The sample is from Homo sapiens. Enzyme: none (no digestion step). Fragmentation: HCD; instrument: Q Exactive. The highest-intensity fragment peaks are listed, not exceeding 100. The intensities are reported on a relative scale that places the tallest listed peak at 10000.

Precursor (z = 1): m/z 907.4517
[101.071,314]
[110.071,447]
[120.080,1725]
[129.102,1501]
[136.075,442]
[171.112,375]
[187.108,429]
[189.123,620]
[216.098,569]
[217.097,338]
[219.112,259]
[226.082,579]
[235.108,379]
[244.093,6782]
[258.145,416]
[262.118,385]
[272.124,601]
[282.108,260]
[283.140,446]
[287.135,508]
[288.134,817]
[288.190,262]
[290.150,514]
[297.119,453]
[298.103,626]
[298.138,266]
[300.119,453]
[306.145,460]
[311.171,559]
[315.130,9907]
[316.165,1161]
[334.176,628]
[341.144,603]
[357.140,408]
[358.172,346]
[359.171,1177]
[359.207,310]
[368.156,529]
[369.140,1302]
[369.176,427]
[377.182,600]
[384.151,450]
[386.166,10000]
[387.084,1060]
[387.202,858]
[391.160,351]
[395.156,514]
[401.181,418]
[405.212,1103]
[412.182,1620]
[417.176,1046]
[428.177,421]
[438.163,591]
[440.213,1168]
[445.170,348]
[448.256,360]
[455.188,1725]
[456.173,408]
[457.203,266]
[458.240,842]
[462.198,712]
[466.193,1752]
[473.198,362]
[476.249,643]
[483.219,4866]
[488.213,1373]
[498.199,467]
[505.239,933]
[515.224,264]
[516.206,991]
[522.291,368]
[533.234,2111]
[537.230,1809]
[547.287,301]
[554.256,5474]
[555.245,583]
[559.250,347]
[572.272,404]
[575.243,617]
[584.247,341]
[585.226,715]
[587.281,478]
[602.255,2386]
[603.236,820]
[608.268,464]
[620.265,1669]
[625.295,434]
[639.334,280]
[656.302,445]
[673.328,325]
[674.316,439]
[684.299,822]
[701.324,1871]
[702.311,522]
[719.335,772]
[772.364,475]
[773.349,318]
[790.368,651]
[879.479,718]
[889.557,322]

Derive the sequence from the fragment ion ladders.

A precursor at m/z 907.4517 with charge 1+ means a neutral mass of 906.444 Da.

The y-ion series, read from the C-terminus, with a start of 19.018 (water plus a proton):
y2 189.123: +170.105 = tentatively A + V, or G + L/I, order unknown
y3 288.190: +99.067 = V
y5 522.291: +234.101 = tentatively A + Y, or F + S, or H + P, order unknown
Subtract the last y ion from the whole peptide (MH+): 385.16 = residues left unassigned

b ions: N-terminus first, starting mass one proton (1.007):
b2 244.093: +243.086 = tentatively D + Q, or E + N, or G + W, order unknown
b3 315.130: +71.037 = A
b4 386.166: +71.036 = A
b5 533.234: +147.068 = F
b6 620.265: +87.031 = S
b7 719.335: +99.070 = V
b8 790.368: +71.033 = A
Delta (MH+ - H2O - last b): 99.07 = V

From these steps alone: (243.086 Da)AAFSVAV.

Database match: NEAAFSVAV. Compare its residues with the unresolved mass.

Gap 243.086 -> NE (243.086)
Whole peptide: calculated 906.445 Da, measured 906.444.

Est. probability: 0.99
Assignments: 120.080 immonium F, 171.112 y(2)-18, 187.108 internal-SV, 189.123 y(2), 216.098 a(2), 217.097 internal-FS-18, 219.112 internal-AF, 235.108 internal-FS, 244.093 b(2), 258.145 internal-SVA, 272.124 internal-EAA, 287.135 a(3), 288.134 internal-AFS-18, 288.190 y(3), 290.150 internal-AAF, 306.145 internal-AFS, 315.130 b(3), 316.165 internal-FSV-18, 334.176 internal-FSV, 358.172 a(4), 368.156 b(4)-18, 369.140 b(4)-17, 377.182 internal-AAFS, 386.166 b(4), 405.212 internal-AFSV, 505.239 a(5), 515.224 b(5)-18, 516.206 b(5)-17, 522.291 y(5), 533.234 b(5), 602.255 b(6)-18, 603.236 b(6)-17, 620.265 b(6), 701.324 b(7)-18, 702.311 b(7)-17, 719.335 b(7), 772.364 b(8)-18, 773.349 b(8)-17, 790.368 b(8)